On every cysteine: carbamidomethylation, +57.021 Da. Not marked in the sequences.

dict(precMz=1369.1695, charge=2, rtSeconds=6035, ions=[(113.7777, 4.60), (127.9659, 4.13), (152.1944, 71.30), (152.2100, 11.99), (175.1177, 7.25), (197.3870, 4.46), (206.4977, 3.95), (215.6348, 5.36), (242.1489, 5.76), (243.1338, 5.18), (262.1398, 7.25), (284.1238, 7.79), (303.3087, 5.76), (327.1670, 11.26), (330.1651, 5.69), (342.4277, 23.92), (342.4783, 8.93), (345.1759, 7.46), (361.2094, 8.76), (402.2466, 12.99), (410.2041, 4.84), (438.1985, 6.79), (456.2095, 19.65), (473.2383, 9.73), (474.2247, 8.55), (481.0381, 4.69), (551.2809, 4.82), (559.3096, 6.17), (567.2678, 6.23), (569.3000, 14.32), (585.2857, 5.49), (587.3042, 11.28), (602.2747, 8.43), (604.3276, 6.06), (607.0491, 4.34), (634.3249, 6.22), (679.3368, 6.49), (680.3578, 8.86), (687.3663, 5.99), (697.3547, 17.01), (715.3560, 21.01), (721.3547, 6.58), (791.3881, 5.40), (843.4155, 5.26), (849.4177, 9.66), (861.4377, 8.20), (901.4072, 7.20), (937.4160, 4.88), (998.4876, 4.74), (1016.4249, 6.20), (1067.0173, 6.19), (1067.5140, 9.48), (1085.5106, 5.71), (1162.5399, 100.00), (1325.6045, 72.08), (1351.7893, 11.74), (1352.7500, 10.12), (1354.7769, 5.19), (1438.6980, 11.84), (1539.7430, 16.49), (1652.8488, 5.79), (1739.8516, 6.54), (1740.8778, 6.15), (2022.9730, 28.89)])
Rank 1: LESGSIQPGESLTIYPSEQSCIVDK (very strong)
Mods: only the fixed ones
Elemental formula: C117H189N29O44S
Precursor error: +2.9 ppm
Share of listed intensity explained: 58%
Bonds covered: 16 of 24
Residues the ladder does not order: L1-E2, G4-S5, P8-E10, P16-E18, C21-I22, D24-K25
Annotated peaks:
1162.5399 → y10
1325.6045 → y11
2022.9730 → y18
715.3560 → b7
456.2095 → b5-H2O
697.3547 → b7-H2O
1539.7430 → y13
569.3000 → b6-H2O
1438.6980 → y12
587.3042 → b6
849.4177 → y7
1067.5140 → b11-H2O
361.2094 → y3
474.2247 → b5
284.1238 → internal PGE
345.1759 → internal SGSI
262.1398 → y2
721.3547 → y6
1739.8516 → y15
634.3249 → y5
1067.0173 → y19-H2O++
559.3096 → a6
687.3663 → a7
242.1489 → internal IQ
1085.5106 → b11
330.1651 → b3
585.2857 → internal PGESLT
243.1338 → b2
998.4876 → b10

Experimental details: The proteins had been digested by trypsin. Frag. method: HCD.